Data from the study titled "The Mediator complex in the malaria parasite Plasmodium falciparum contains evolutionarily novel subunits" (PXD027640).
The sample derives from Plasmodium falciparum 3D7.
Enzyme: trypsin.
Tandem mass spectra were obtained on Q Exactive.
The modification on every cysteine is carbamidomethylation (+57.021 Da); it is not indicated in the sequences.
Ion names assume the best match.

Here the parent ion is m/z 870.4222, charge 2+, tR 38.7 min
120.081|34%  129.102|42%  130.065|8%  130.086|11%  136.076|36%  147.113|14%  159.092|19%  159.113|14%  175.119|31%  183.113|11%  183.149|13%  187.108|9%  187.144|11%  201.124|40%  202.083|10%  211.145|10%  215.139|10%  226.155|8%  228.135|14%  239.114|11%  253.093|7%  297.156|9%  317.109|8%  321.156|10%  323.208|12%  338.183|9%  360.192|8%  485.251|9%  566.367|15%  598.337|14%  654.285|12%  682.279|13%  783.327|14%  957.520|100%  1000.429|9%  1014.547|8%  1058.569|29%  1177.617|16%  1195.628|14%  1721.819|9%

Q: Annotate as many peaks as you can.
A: 175.119: y_1; 338.183: y_2; 485.251: y_3; 598.337: y_4; 957.520: y_7; 1058.569: y_8; 1195.628: y_9; 682.279: b_6; 783.327: b_7; 321.156: y_2-NH3; 1177.617: y_9-H2O; 201.124: a_2; 654.285: a_6; 202.083: internal SN; 239.114: internal HT; 253.093: internal DH; 317.109: internal SND; 360.192: internal PYV; 120.081: imm F; 136.076: imm Y

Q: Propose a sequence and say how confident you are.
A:
#1 DLSNDHTPYVLFYR 99%

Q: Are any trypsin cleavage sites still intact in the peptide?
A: No, none.

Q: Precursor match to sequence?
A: The error is -0.9 ppm, given a calculated m/z of 870.4230.

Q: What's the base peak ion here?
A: The peak at m/z 957.520 comes from y_7, that is, the last 7 residues (PYVLFYR), charge 1+.